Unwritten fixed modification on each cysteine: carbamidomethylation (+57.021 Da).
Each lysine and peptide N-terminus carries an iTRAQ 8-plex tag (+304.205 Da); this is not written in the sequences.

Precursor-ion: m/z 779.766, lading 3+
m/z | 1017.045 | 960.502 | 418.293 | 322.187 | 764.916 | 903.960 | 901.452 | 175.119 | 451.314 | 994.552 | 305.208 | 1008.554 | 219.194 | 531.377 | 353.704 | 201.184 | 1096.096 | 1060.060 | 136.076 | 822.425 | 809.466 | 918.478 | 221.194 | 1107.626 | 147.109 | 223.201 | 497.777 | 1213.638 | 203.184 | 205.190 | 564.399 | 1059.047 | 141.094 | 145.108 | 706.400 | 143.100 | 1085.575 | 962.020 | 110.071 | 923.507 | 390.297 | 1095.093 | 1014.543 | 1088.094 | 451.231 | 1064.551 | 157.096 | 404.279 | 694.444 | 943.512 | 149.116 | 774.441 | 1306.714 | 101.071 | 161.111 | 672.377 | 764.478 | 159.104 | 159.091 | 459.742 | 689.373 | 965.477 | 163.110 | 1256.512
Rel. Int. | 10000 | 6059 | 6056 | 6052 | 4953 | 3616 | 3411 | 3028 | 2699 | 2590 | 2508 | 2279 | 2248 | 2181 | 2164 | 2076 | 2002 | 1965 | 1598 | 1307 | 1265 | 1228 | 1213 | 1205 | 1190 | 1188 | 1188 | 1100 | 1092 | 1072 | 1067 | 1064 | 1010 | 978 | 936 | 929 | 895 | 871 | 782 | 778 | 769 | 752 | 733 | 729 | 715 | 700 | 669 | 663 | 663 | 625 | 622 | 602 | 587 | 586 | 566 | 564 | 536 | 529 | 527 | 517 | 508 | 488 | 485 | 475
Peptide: LLYDNAIQAIPDRVEFR - 0.99
PTMs: only the fixed ones
Calculated mass: 2336.2795 Da
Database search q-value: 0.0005
Source protein: U3 small nucleolar RNA-associated protein 6 N-terminal domain-containing protein (PHATRDRAFT_45871, B7FYZ4)
Location: 243-259
Observed mass: 2336.276 Da
Residues the ladder does not order: Q8-A9, P11-D12, R13-V14
Peak labels: y16(2+) at 960.502, b1 at 418.293, y2 at 322.187, y13(2+) at 764.916, y15(2+) at 903.960, y7-17 at 901.452, y1 at 175.119, b6 at 994.552, b15(2+) at 1008.554, b2 at 531.377, y5(2+) at 353.704, Y immonium at 136.076, y14(2+) at 822.425, b4 at 809.466, y7 at 918.478, b7 at 1107.626, y10-17 at 1213.638, y5 at 706.400, y9-17 at 1085.575, b5 at 923.507, a1 at 390.297, y8-17 at 1014.543, y3 at 451.231, b3 at 694.444, b9 at 1306.714, Q immonium at 101.071, y11(2+) at 672.377, y7(2+) at 459.742, y5-17 at 689.373

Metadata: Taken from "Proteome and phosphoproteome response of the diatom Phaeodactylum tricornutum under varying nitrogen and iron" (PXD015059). The analysed material came from Phaeodactylum tricornutum. Recorded for this sample: material: cells. Proteins were cut into peptides with trypsin. Spectra were acquired on LTQ Orbitrap Velos.